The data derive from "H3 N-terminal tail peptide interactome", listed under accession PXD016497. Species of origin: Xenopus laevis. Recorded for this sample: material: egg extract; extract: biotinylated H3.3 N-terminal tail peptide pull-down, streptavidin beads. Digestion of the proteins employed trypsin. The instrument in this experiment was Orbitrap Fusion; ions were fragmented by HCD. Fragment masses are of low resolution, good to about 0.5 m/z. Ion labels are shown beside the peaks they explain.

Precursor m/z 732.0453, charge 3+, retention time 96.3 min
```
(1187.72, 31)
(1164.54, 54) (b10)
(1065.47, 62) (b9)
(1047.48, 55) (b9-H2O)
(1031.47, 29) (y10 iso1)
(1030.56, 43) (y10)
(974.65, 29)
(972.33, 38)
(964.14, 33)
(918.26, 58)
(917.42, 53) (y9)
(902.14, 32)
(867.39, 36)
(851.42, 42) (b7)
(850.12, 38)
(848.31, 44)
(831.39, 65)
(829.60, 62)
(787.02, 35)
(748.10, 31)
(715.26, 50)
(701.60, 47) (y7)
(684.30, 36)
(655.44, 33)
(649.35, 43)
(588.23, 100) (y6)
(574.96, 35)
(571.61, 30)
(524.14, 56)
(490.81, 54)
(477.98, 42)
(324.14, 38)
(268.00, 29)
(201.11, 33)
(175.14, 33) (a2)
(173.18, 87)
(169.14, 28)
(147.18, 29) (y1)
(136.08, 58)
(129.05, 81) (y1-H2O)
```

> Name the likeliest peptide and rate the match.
{"DSRTDFELTVLSELPSAVSK": 0.99}

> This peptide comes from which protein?
Uncharacterized protein LOC108707872 (LOC108707872, A0A8J0UC80), residues 1431 to 1450 (not unique: other genes encoding it, 1).

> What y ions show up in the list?
y1, y6, y7, y9 and y10.